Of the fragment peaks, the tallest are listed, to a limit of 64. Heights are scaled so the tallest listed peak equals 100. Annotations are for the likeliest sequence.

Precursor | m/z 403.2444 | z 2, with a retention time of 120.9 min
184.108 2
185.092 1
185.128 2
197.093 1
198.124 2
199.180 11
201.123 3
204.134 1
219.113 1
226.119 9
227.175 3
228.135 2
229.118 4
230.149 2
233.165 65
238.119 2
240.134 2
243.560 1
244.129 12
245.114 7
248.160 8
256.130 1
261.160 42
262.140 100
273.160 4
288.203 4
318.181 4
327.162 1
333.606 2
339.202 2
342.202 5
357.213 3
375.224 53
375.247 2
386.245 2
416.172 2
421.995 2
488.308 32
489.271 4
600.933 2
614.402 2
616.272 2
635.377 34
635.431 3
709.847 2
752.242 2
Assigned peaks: y2+ (262.140), internal-LF-CO (233.165), y3+ (375.224), internal-LF (261.160), y5+ (635.377), y4+ (488.308), y2-H2O+ (244.129), internal-LI-CO (199.180), y2-NH3+ (245.114), internal-LID (342.202), internal-ID (229.118), b3+ (318.181), internal-FLID (489.271), internal-LI (227.175), y3-H2O+ (357.213), internal-ID-CO (201.123)
Best candidate: GLFLIDK
Est. probability: 0.99
Calculated mass: 804.4745 Da
Precursor error: -0.4 ppm
Intensity explained: 85%
Bond coverage: 4 of 6
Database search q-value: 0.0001
Source protein: Thioredoxin peroxidase (CT1492, Q8KCD0)
Position in protein: 127-133
Neutral mass: 804.474 Da

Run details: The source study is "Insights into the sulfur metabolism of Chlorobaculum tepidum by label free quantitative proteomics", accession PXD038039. Sample origin: Chlorobaculum tepidum TLS. Experimental condition: material: whole cell lysate; time: 40 hours post incubation. Cleaved with trypsin. These are HCD spectra.